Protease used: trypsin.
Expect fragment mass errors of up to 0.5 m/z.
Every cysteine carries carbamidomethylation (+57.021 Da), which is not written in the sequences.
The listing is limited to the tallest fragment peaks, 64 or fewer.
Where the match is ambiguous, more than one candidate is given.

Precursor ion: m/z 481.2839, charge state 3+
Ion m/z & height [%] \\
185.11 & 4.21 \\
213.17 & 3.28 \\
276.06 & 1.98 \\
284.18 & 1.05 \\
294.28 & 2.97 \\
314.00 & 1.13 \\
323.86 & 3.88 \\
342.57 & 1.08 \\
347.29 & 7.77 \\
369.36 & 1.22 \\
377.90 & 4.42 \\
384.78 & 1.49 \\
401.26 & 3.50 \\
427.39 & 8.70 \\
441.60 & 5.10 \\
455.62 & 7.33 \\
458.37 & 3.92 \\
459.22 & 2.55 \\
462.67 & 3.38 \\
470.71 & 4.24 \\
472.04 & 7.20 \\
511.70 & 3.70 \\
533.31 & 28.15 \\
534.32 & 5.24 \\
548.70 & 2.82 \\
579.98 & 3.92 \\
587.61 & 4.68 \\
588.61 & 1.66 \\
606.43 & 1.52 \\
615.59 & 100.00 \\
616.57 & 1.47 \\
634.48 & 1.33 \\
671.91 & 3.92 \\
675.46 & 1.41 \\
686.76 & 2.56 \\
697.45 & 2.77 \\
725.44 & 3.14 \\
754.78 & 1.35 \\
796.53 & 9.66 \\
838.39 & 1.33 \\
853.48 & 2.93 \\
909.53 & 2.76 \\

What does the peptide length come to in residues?
14 amino acid residues.

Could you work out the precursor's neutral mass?
A neutral mass of 1440.830 Da follows from (m/z − 1.00728) × 3.

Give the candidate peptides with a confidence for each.
VLAEKLAAIGEATR
How sure: 99%

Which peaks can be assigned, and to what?
185.11,a2
213.17,b2
284.18,b3
323.86,y6^2
347.29,y3
533.31,y5
534.32,y5 iso1
579.98,y11^2
615.59,y12^2
671.91,y13^2
725.44,b7
796.53,b8
909.53,b9

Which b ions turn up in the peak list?
b2, b3, b7, b8 and b9.